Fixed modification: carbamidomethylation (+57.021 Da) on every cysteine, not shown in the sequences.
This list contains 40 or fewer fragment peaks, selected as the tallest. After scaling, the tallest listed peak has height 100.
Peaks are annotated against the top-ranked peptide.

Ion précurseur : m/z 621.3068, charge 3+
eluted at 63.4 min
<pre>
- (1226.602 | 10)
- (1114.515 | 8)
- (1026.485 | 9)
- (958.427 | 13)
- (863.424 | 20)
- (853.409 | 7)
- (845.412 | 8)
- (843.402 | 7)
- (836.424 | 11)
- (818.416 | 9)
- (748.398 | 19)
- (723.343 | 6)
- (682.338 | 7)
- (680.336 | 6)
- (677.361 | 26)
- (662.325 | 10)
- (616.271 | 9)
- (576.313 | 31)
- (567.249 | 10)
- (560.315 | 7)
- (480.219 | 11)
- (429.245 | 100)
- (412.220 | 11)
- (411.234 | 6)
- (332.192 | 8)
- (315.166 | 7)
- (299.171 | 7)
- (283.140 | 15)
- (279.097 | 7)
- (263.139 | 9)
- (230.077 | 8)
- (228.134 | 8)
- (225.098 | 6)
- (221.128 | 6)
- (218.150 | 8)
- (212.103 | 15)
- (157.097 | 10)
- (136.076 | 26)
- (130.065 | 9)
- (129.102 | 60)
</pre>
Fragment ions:
a2 129.102
Imm-Y 136.076
b2 157.097
PN internal 212.103
y2 218.150
HS internal 225.098
NI internal 228.134
DN internal 230.077
YD internal 279.097
PNA internal 283.140
y3-NH3 315.166
y3 332.192
y4-H2O 411.234
y4-NH3 412.220
y4 429.245
DNIH internal 480.219
y5 576.313
y6 677.361
y12++ 682.338
b7 723.343
y7 748.398
b8-H2O 818.416
b8 836.424
y8-H2O 845.412
y15++ 853.409
y8 863.424
y9 1026.485
b10 1114.515
y11 1226.602
Peptide matches:
  GVDNIHSLYDATFPNAK [99%]
PTMs: none | Molecular formula: C83H124N22O27 | Calculated monoisotopic mass: 1860.9006 Da | Mass error: -1.1 ppm | Share of listed intensity explained: 84% | Bond coverage: 12 of 16 | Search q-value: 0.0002 | Protein's organism: Segatella baroniae

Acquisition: Species of origin: Segatella baroniae B14. Sample details: strain: B14; material: cells; medium: M2-B. Peptides were generated by digestion with trypsin. The fragmentation method was HCD, and the measurements were made on Q Exactive HF.